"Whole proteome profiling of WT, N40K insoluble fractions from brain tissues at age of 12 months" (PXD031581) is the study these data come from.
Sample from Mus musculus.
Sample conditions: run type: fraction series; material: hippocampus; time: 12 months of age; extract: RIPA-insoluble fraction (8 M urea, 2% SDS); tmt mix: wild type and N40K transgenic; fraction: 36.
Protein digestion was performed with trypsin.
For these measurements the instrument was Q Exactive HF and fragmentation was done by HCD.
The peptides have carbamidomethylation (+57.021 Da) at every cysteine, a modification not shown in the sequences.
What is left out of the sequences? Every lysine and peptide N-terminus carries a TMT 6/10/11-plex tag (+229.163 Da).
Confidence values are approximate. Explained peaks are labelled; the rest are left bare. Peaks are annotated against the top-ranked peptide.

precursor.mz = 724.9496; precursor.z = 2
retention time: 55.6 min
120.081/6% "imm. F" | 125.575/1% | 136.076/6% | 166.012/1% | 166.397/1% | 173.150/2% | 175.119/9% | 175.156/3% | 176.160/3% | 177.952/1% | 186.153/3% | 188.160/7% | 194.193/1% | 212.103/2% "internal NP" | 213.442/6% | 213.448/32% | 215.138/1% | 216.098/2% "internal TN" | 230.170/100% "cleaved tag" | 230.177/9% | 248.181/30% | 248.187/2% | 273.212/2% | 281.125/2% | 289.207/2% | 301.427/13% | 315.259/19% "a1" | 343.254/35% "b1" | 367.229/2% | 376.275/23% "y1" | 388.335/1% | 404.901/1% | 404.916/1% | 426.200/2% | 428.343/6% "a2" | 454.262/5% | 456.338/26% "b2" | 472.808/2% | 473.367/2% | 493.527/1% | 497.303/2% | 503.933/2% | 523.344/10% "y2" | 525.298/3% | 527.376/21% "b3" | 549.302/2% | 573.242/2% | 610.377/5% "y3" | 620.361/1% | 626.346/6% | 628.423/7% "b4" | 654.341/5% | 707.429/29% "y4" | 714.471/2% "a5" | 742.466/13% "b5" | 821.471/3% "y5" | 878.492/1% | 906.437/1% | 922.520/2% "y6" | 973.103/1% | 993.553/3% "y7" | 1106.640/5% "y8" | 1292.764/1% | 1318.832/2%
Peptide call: LLATNPSFK (confident, 99%)
Modified residues: only the fixed ones | Calculated monoisotopic mass: 1447.8804 Da | Mass error: +2.9 ppm | Cleavages seen: 8 of 8 | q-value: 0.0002 | From protein: Rho guanine nucleotide exchange factor 26 (Arhgef26, D3YYY8) | Location: 544-552 | Observed mass: 1447.885 Da